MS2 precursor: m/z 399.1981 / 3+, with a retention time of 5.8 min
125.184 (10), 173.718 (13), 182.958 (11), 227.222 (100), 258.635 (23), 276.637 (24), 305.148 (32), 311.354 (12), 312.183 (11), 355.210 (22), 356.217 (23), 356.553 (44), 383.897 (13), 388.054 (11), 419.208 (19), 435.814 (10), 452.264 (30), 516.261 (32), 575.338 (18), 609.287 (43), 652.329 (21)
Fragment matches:
  419.208 y3 +PM[Oxidation]R
  516.261 y4 +P
  258.635 y4++
  276.637 b6++
  609.287 b7 +G
  305.148 b7++
  355.210 y3-CH4SO
  452.264 y4-CH4SO
Putative peptide: RHSGGGGAPPM[Oxidation]R - good, 90%
Mods: oxidation on M11 | Calculated mass: 1194.5676 Da | Bonds covered: 4 of 11 | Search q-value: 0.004 | From protein: LSM14A mRNA processing body assembly factor b isoform X1 (lsm14ab, A0A0R4IVM1)

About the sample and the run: The sample material stems from Danio rerio. Anti-GFP agarose immunoprecipitation from oocyte or embryo lysates, on-bead tryptic digestion; nanoLC (PepMap C18, 120 min gradient) on Orbitrap Exploris 480 or Orbitrap Eclipse with FAIMS, data-dependent acquisition. Protease for the digest: trypsin. The data were collected using HCD fragmentation.